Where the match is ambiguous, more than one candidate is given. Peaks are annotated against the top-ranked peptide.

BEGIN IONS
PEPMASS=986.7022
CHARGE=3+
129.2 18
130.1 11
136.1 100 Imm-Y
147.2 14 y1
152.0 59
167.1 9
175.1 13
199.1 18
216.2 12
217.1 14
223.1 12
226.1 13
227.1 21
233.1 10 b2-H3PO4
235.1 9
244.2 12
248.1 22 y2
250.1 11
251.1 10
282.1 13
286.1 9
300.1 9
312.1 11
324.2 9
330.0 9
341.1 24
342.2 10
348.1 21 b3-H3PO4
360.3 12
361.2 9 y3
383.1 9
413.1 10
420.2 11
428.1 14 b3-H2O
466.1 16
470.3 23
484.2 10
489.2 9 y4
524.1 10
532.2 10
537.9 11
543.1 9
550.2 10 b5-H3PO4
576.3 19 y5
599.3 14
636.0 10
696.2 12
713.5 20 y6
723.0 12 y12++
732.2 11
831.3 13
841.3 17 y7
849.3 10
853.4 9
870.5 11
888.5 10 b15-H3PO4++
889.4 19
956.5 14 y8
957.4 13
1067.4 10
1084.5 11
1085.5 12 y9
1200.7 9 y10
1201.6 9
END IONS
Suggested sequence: YS[Phospho]DTTDS[Phospho]DPENEPFDEDQHSQITK
P(correct): 30%
Lower-ranked matches: YSDT[Phospho]TDS[Phospho]DPENEPFDEDQHSQITK (confidence 25%); YSDTT[Phospho]DS[Phospho]DPENEPFDEDQHSQITK (confidence 25%)
Source protein: Phosphatidylinositol 3,4,5-trisphosphate 3-phosphatase and dual-specificity protein phosphatase PTEN (Pten, O08586)
Organism: Mus musculus

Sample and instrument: Species sampled: Mus musculus. The peptides were measured on Orbitrap Fusion Lumos. Expect fragment mass errors of up to 0.5 m/z.